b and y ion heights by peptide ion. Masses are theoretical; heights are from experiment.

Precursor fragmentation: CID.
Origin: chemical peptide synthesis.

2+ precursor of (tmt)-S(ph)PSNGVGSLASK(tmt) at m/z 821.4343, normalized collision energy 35
{376.276, 12} = y1+
{396.245, 4} = y6++
{397.169, 55} = b1+
{445.779, 3} = y7++
{463.308, 22} = y2+
{474.290, 3} = y8++
{494.221, 1} = b2+
{534.345, 18} = y3+
{574.827, 2} = y10++
{581.253, 4} = b3+
{623.354, 7} = y11++
{647.429, 11} = y4+
{695.296, 20} = b4+
{734.461, 16} = y5+
{752.318, 7} = b5+
{791.482, 50} = y6+
{851.386, 17} = b6+
{890.551, 10} = y7+
{908.408, 8} = b7+
{947.572, 73} = y8+
{995.440, 1} = b8+
{1061.615, 12} = y9+
{1108.524, 2} = b9+
{1148.647, 3} = y10+
{1179.561, 9} = b10+
{1245.700, 100} = y11+
{1266.593, 4} = b11+

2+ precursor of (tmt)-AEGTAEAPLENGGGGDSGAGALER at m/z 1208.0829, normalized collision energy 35
{430.250, 8} = b2+
{487.271, 5} = b3+
{488.283, 2} = y4+
{545.304, 2} = y5+
{588.319, 10} = b4+
{616.341, 2} = y6+
{659.356, 16} = b5+
{673.363, 3} = y7+
{760.395, 100} = y8+
{788.399, 66} = b6+
{859.436, 55} = b7+
{875.422, 2} = y9+
{932.443, 4} = y10+
{956.489, 3} = b8+
{989.465, 5} = y11+
{1046.486, 7} = y12+
{1069.573, 11} = b9+
{1103.508, 15} = y13+
{1198.615, 22} = b10+
{1217.551, 14} = y14+
{1312.658, 11} = b11+
{1346.593, 12} = y15+
{1369.680, 3} = b12+
{1426.701, 4} = b13+
{1459.677, 5} = y16+
{1483.723, 3} = b14+
{1540.744, 3} = b15+
{1556.730, 76} = y17+
{1627.767, 41} = y18+
{1655.771, 61} = b16+
{1742.803, 3} = b17+
{1756.810, 9} = y19+
{1799.824, 2} = b18+
{1827.847, 8} = y20+
{1870.862, 3} = b19+
{1927.883, 2} = b20+
{1928.894, 4} = y21+
{1985.916, 12} = y22+
{1998.920, 3} = b21+

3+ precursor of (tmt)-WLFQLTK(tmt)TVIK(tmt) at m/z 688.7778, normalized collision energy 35
{376.276, 58} = y1+
{416.250, 39} = b1+
{489.360, 60} = y2+
{523.871, 13} = y5++
{529.334, 36} = b2+
{574.394, 46} = y6++
{588.428, 25} = y3+
{630.936, 36} = y7++
{676.402, 24} = b3+
{694.966, 10} = y8++
{738.953, 61} = b8++
{768.500, 88} = y9++
{788.487, 75} = b9++
{804.461, 28} = b4+
{825.042, 100} = y10++
{845.029, 57} = b10++
{917.545, 55} = b5+
{1018.592, 10} = b6+
{1046.734, 6} = y5+
{1147.781, 9} = y6+
{1260.865, 1} = y7+
{1375.850, 1} = b7+

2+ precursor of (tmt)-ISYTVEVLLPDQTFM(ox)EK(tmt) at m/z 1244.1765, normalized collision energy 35
{376.276, 2} = y1+
{430.286, 2} = b2+
{505.318, 2} = y2+
{593.350, 3} = b3+
{652.354, 1} = y3+
{694.397, 6} = b4+
{783.426, 2} = y11++
{793.466, 12} = b5+
{799.422, 3} = y4+
{900.470, 3} = y5+
{922.508, 31} = b6+
{948.005, 1} = y14++
{1021.577, 54} = b7+
{1028.528, 15} = y6+
{1029.537, 8} = y15++
{1073.053, 1} = y16++
{1134.661, 100} = b8+
{1143.555, 4} = y7+
{1247.745, 16} = b9+
{1353.692, 30} = y9+
{1459.825, 8} = b11+
{1466.776, 20} = y10+
{1565.845, 9} = y11+
{1587.883, 1} = b12+
{1688.931, 1} = b13+
{1694.887, 9} = y12+
{1793.956, 2} = y13+
{1895.003, 3} = y14+

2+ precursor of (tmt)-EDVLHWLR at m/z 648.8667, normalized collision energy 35
{288.203, 2} = y2+
{359.213, 11} = b1+
{412.229, 30} = b5++
{474.240, 83} = b2+
{505.269, 31} = b6++
{561.811, 19} = b7++
{573.308, 17} = b3+
{611.341, 14} = y4+
{686.392, 37} = b4+
{724.425, 14} = y5+
{823.494, 100} = y6+
{938.521, 18} = y7+
{1009.530, 10} = b6+
{1122.615, 17} = b7+

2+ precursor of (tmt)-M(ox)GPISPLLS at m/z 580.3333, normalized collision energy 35
{219.134, 8} = y2+
{429.271, 77} = y4+
{516.303, 31} = y5+
{644.364, 38} = b4+
{731.396, 100} = b5+
{941.533, 69} = b7+

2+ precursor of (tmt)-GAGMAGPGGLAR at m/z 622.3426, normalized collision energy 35
{175.119, 5} = y1+
{246.156, 7} = y2+
{287.192, 31} = b1+
{358.229, 32} = b2+
{359.240, 5} = y3+
{415.250, 76} = b3+
{416.262, 8} = y4+
{473.283, 7} = y5+
{479.250, 1} = y11++
{546.291, 100} = b4+
{570.336, 33} = y6+
{617.328, 21} = b5+
{627.357, 24} = y7+
{674.349, 97} = b6+
{698.394, 59} = y8+
{771.402, 3} = b7+
{828.424, 26} = b8+
{829.435, 24} = y9+
{885.445, 71} = b9+
{886.456, 79} = y10+
{957.493, 32} = y11+
{998.529, 53} = b10+
{1069.566, 58} = b11+

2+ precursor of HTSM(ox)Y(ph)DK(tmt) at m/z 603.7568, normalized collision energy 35
{239.114, 56} = b2+
{326.146, 3} = b3+
{358.609, 2} = b5++
{376.276, 76} = y1+
{441.188, 21} = y4++
{473.181, 13} = b4+
{484.704, 7} = y5++
{491.303, 13} = y2+
{535.227, 59} = y6++
{716.211, 5} = b5+
{734.332, 14} = y3+
{831.238, 37} = b6+
{881.368, 20} = y4+
{968.400, 100} = y5+
{1069.447, 8} = y6+

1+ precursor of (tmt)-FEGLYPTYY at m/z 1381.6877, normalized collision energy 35
{506.281, 11} = b2+
{543.245, 2} = y4+
{563.303, 17} = b3+
{676.387, 42} = b4+
{706.308, 2} = y5+
{839.450, 100} = b5+
{936.503, 2} = b6+
{1037.551, 11} = b7+
{1200.614, 37} = b8+